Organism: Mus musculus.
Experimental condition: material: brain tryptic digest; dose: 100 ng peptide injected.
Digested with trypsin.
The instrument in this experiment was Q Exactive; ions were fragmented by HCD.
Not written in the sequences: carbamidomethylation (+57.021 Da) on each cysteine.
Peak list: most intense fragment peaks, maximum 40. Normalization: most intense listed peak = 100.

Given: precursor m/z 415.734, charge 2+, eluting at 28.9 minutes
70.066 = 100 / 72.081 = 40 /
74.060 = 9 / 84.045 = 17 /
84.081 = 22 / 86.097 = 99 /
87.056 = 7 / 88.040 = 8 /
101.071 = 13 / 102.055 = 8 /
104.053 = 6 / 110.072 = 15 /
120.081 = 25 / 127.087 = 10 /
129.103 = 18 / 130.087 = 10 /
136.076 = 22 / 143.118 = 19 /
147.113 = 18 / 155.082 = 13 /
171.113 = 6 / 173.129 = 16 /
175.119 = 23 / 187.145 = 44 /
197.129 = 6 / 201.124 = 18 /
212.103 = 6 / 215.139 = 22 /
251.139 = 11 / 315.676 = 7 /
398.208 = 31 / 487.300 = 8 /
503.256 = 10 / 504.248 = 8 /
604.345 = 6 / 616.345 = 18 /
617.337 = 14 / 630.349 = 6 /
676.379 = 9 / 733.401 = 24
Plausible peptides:
- PGGPVFTR (possible, 60%)
Neutral mass: 829.453 Da
Marked peaks:
- 70.066: immonium P
- 72.081: immonium V
- 74.060: immonium T
- 120.081: immonium F
- 127.087: a2
- 155.082: b2
- 175.119: y1
- 212.103: b3
- 676.379: y6
- 733.401: y7